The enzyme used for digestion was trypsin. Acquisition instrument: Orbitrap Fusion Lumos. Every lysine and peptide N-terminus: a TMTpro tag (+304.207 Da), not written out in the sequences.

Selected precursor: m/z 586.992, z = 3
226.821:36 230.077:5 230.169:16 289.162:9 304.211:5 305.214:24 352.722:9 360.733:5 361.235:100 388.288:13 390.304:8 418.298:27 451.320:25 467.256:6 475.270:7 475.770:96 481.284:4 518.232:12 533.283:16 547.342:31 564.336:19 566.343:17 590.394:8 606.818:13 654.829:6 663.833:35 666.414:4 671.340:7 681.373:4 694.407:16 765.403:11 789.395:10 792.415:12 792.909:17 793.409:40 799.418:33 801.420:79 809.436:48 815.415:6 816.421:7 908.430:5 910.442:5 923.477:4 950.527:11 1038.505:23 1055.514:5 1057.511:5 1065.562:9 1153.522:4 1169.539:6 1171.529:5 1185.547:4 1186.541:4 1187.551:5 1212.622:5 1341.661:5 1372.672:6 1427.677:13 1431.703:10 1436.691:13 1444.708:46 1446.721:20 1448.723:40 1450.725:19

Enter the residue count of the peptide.
9 residues long.

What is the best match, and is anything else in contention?
LEFN[+0.9840]NDNRK
Confidence: near certain

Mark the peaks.
361.235: y3++
475.770: y5++
809.436: b4
547.342: b2
418.298: b1
451.320: y1
305.214: intact tag
1038.505: b6
533.283: y6++
694.407: b3
606.818: y7++
792.415: b4-NH3
950.527: y5
352.722: y3-NH3++
1065.562: y6
590.394: y2-NH3
390.304: a1
671.340: y8++
467.256: y5-NH3++
654.829: b8++
304.211: y2++
1212.622: y7
1341.661: y8
230.077: int. N[+0.9840]N
666.414: a3
923.477: b5

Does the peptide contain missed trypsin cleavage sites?
1 missed, following R8.